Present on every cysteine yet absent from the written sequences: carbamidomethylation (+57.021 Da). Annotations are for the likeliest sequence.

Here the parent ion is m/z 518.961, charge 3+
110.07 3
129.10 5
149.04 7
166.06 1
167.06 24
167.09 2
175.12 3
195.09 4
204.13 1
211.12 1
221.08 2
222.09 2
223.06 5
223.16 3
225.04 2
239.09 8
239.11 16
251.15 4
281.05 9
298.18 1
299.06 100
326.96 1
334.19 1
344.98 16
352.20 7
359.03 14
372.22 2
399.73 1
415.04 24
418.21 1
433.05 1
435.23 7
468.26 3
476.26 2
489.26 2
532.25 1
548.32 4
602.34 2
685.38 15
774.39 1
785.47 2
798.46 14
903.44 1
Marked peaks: 372.22 = y3; 532.25 = y4; 774.39 = y5; 903.44 = y6; 129.10 = y1-18
Assignment: LKSPLLEK[GG]CPQK (0.90)
Mods: a diglycine remnant of ubiquitin on K8; Elemental formula: C68H119N19O20S; Monoisotopic mass: 1553.8599 Da; Backbone bonds with an ion: 4 of 11; From protein: Ribosomal protein s12 (A0A0F7SEH4); Order not fixed by the main ion series: L1-L6, P10-K12
Likely co-fragmented peptide: THLHIPYR, charge 2, m/z 518.79; its peaks: 175.12 = y1; 239.11 = b2; 352.20 = b3; 435.23 = y3; 489.26 = b4; 548.32 = y4; 602.34 = b5; 685.38 = y5; 798.46 = y6

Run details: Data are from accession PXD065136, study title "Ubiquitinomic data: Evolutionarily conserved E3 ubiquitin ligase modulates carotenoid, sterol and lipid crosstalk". Species of origin: Phaffia rhodozyma. Conditions of this sample: strain: CBS 6938; material: cells; time: 12 h culture; extract: K-ε-GG ubiquitin remnant peptide enrichment. Digest: trypsin. Measured on Q Exactive HF-X (HCD).